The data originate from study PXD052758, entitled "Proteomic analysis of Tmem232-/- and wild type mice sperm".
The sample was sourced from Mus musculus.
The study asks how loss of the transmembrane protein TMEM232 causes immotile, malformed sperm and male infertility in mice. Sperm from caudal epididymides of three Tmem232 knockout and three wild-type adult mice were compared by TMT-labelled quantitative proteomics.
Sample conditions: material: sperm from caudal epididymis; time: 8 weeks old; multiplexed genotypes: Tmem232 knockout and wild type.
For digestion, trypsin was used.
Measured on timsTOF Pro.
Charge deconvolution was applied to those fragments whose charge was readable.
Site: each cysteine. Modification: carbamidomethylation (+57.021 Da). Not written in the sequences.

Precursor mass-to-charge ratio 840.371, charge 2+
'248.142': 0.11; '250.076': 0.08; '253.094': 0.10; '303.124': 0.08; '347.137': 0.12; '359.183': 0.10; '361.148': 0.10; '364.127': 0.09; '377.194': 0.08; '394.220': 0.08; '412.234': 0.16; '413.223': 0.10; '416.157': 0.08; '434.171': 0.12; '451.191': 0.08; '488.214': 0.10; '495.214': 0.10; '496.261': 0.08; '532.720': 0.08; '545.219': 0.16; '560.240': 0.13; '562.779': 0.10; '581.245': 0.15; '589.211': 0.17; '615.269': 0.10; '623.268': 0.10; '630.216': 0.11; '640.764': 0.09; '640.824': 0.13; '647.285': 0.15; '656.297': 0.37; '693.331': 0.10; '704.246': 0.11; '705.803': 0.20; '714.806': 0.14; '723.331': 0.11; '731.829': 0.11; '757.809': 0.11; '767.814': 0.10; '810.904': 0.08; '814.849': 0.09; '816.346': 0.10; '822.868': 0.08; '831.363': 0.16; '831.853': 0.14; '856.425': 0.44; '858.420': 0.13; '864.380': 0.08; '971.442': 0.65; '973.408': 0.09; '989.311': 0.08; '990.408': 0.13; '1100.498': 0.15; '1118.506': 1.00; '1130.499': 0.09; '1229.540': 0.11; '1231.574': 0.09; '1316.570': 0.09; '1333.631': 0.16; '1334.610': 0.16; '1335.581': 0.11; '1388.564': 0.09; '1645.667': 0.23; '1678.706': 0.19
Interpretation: MSQSQFDSLEDHQK
Conf.: very strong, 99%
Other contenders: -
Theoretical neutral mass: 1678.7257 Da
Matched intensity: 43%
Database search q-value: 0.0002
Explained peaks: y9 at 1118.506, y8 at 971.442, y7 at 856.425, y5 at 656.297, y3 at 412.234, p-H2O++ at 831.363, y9-H2O at 1100.498, p-NH3++ at 831.853, b3 at 347.137, b4 at 434.171, y10-NH3 at 1229.540, y10-NH3++ at 615.269, internal-DH at 253.094, y11-NH3 at 1316.570, b12-NH3 at 1388.564, b4-H2O at 416.157, y3-H2O at 394.220